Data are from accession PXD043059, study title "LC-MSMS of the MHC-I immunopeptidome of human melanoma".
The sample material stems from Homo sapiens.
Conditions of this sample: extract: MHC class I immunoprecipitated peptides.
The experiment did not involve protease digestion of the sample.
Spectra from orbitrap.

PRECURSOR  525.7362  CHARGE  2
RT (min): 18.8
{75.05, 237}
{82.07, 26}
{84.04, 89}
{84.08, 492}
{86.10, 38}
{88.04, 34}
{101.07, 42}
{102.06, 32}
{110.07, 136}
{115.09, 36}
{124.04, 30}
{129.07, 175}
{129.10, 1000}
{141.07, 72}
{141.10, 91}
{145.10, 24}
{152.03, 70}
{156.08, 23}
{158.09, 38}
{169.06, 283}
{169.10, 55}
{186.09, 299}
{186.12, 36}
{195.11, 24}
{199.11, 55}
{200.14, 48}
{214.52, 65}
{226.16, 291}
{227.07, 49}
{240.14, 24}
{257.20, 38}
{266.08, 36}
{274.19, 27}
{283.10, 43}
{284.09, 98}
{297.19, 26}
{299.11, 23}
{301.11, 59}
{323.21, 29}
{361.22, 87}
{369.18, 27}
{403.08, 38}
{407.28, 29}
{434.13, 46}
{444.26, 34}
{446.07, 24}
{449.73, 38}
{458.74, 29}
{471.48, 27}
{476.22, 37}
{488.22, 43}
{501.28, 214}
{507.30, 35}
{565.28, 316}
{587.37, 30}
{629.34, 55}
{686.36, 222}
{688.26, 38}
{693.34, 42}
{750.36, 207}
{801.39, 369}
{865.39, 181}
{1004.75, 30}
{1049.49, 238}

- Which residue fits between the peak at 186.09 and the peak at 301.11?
  For a gap of 115.02, the match is aspartate (D), with residue mass 115.03.

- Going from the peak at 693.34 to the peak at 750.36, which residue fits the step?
  The distance between the peaks is 57.02, which fits the residue mass of glycine (G), 57.02.

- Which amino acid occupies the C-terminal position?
  The residue is valine (V).

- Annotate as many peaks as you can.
  274.19 -> y2 +RV | 361.22 -> y3 +S | 565.28 -> y5 +GM[Oxidation] | 693.34 -> y6 +Q | 750.36 -> y7 +G | 865.39 -> y8 +D | 186.09 -> b2 +GQ | 301.11 -> b3 +D | 444.26 -> y4-CH4SO | 501.28 -> y5-CH4SO | 629.34 -> y6-CH4SO | 686.36 -> y7-CH4SO | 801.39 -> y8-CH4SO | 488.22 -> y9-H2O 2+ | 169.06 -> b2-NH3 | 283.10 -> b3-H2O | 284.09 -> b3-NH3 | 158.09 -> a2 | 84.04 -> Imm-Q-NH3 | 88.04 -> Imm-D | 101.07 -> Imm-Q

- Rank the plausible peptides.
  GQDGQGM[Oxidation]SRV 0.99